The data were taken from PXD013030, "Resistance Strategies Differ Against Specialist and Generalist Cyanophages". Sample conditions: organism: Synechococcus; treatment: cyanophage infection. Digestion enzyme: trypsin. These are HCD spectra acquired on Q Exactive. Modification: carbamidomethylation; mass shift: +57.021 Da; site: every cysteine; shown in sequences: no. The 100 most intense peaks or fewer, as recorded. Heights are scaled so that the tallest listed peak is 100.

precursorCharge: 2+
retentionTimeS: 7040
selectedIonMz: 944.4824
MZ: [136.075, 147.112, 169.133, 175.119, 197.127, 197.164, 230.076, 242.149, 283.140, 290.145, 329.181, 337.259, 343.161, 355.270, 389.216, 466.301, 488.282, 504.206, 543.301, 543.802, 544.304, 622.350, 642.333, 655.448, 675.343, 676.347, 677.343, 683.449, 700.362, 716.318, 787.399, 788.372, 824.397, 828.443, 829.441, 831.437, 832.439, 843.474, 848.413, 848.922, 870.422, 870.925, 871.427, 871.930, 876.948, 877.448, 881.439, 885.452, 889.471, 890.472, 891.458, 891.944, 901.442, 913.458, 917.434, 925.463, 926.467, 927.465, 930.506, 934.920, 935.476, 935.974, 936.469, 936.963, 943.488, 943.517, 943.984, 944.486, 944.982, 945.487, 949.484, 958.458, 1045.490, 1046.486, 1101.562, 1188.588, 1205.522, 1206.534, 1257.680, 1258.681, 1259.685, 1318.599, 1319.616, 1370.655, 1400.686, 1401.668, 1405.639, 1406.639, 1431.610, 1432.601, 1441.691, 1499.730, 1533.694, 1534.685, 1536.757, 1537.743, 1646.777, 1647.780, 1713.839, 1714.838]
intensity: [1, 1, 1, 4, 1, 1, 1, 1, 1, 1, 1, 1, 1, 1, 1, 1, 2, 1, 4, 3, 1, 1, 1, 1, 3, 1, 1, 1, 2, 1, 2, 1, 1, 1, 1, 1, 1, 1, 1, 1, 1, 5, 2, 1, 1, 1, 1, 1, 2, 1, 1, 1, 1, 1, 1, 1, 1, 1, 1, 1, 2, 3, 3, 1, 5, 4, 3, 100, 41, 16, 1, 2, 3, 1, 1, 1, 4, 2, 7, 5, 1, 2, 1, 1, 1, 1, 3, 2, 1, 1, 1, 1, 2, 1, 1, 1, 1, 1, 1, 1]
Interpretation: KLLQSLCSGNSPDVVDR (0.99)
Modifications: only the fixed ones
Molecular formula: C78H134N24O28S
Calculated mass: 1886.9520 Da
Intensity explained: 74%
Assigned peaks: 944.49 prec++ | 944.98 prec++ iso1 | 945.49 prec++ iso2 | 175.12 y1+ | 1205.52 y11+ | 1405.64 y13+ | 935.97 prec-NH3++ | 1045.49 y10+ | 936.47 prec-NH3++ iso1 | 700.36 y6+ | 935.48 prec-H2O++ | 958.46 y9+ | 488.28 y4+ | 1533.69 y14+ | 787.40 y7+ | 1318.60 y12+ | 1406.64 y13+ iso1 | 1206.53 y11+ iso1 | 1400.69 b13+ | 389.22 y3+ | 1646.78 y15+ | 683.45 b6+ | 1046.49 y10+ iso1 | 848.41 b16-H2O++ | 1713.84 b16+ | 290.15 y2+ | 1714.84 b16+ iso1 | 466.30 b4-NH3+ | 1188.59 b11+ | 901.44 y8+ | 848.92 b16-H2O++ iso1 | 242.15 LQ internal | 355.27 b3+ | 930.51 b8+ | 1101.56 b10+ | 843.47 b7+ | 1499.73 b14+ | 1534.69 y14+ iso1 | 936.96 prec-NH3++ iso2 | 1647.78 y15+ iso1 | 655.45 a6+ | 337.26 b3-H2O+ | 329.18 LQS internal